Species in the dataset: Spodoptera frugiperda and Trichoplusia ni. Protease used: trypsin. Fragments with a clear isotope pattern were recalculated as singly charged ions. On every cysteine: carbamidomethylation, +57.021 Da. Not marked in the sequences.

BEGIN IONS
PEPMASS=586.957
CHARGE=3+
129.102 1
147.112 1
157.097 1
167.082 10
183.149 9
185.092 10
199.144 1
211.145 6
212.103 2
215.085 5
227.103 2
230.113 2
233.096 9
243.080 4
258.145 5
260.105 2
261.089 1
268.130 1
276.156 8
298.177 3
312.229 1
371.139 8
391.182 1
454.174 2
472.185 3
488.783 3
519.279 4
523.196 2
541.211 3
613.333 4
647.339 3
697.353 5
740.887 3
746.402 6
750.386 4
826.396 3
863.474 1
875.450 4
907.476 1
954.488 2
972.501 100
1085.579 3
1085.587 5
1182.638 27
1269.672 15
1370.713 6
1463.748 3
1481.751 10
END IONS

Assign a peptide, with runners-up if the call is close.
* EMQTSPLPEVQKDEK | 99%

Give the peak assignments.
y1 = 147.112, y2 = 276.156, y3 = 391.182, y4 = 519.279, y5 = 647.339, y6 = 746.402, y7 = 875.450, y8 = 972.501, y9 = 1085.587, y10 = 1182.638, y11 = 1269.672, y12 = 1370.713, b2 = 261.089, y1-H2O = 129.102, y2-H2O = 258.145, y8-H2O = 954.488, y13-NH3 = 1481.751, y13-H2O^2 = 740.887, b2-H2O = 243.080, b3-H2O = 371.139, b4-H2O = 472.185, a2 = 233.096, internal-SP-CO = 157.097, internal-SP-H2O = 167.082, internal-PL-CO = 183.149, internal-SP = 185.092, internal-PL = 211.145, internal-QT-H2O = 212.103, internal-PE = 227.103, internal-QT = 230.113, internal-MQ = 260.105, internal-SPL = 298.177, internal-PEVQKD = 697.353